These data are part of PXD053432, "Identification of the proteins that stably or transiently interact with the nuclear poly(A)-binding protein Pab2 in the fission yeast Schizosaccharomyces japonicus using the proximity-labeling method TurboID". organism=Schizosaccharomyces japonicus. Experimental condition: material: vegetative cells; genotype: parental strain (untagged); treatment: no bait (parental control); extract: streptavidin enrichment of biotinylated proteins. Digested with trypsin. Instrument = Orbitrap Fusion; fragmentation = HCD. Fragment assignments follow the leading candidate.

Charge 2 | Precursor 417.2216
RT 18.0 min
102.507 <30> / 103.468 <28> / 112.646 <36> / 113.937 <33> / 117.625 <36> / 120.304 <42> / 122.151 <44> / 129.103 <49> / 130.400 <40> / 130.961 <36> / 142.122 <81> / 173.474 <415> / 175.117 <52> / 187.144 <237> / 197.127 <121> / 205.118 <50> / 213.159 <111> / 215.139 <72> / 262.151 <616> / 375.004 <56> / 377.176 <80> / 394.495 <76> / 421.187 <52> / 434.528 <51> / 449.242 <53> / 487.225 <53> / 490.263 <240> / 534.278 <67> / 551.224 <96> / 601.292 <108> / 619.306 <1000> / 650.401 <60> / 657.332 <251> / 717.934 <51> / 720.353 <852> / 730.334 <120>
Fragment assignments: 619.306 y5, 720.353 y6, 262.151 y2, 490.263 y4, 187.144 a2, 197.127 b2-18, 601.292 y5-18, 377.176 y3, 215.139 b2, 175.117 y1
Proposed sequence: LTELDSR
Certainty: 99%
Error: -0.5 ppm | Explained intensity: 63% | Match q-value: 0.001 | Source protein: Acetyl-CoA/biotin carboxylase (cut6, B6K3W9) | Position in protein: 1036-1042 | Taxon: Schizosaccharomyces japonicus | Stretches of unproven order: none